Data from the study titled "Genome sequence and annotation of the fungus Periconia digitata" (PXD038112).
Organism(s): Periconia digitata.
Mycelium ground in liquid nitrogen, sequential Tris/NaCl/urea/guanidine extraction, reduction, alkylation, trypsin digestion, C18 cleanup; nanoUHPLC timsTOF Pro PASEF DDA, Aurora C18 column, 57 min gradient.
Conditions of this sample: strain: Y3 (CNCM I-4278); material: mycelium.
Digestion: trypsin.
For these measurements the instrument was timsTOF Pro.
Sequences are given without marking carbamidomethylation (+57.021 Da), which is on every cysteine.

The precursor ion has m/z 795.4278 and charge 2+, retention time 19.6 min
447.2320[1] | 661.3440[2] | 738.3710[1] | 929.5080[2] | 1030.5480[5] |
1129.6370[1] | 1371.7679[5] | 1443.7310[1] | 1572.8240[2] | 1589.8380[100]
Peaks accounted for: b6 at 661.3440; y9 at 929.5080; y10 at 1030.5480; y11 at 1129.6370; y13 at 1371.7679; b14 at 1443.7310
Top hit: AFIEVTGADKPSVQK 0.90
Mods: none
Calculated mass: 1588.8461 Da
Precursor error: -3.2 ppm
Explained intensity: 14%
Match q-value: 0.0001
From protein: Proteasome activator subunit 4 (PDIGIT_LOCUS3582, A0A9W4U764)
Protein positions: 1181-1195